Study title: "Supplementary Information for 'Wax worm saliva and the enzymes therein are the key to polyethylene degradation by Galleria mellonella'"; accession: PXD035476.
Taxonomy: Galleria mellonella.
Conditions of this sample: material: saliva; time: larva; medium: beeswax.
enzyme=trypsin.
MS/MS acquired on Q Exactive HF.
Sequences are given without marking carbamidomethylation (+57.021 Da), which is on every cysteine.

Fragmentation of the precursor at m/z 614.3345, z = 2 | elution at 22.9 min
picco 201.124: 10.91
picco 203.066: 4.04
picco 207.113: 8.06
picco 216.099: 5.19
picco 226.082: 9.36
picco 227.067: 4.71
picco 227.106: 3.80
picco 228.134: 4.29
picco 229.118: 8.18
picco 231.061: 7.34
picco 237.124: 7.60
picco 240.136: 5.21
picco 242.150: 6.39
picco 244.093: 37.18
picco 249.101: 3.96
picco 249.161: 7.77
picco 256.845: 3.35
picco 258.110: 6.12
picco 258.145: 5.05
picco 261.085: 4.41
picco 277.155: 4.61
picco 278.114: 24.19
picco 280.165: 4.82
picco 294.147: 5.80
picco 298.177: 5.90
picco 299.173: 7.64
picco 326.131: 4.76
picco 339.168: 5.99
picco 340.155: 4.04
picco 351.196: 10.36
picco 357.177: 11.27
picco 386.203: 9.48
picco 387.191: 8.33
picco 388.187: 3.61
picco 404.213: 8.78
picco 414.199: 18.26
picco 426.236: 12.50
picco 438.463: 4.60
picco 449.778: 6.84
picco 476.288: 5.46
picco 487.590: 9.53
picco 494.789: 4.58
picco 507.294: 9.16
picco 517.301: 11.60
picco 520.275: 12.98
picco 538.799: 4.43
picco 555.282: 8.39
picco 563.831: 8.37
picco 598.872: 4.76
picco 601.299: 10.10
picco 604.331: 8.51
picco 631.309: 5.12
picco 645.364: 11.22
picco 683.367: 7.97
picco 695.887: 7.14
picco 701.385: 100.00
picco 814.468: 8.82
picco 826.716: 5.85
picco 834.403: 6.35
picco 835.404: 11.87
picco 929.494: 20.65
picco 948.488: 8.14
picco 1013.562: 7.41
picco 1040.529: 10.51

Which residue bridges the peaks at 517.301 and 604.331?
The spacing of 87.030 matches serine (S), whose residue mass is 87.032.

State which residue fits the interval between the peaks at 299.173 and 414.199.
The gap is 115.026, which matches aspartate (D), residue mass 115.027.

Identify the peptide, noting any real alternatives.
AVQDIPSIQEK
Certainty: 99%

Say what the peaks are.
404.213  y3
517.301  y4
604.331  y5
701.385  y6
351.196  y6++
814.468  y7
929.494  y8
299.173  b3
414.199  b4
258.145  y2-H2O
386.203  y3-H2O
387.191  y3-NH3
683.367  y6-H2O
1040.529  y9-NH3
520.275  y9-H2O++
280.165  IPS-H2O internal
298.177  IPS internal
357.177  QDI internal
426.236  PSIQ internal
555.282  PSIQE internal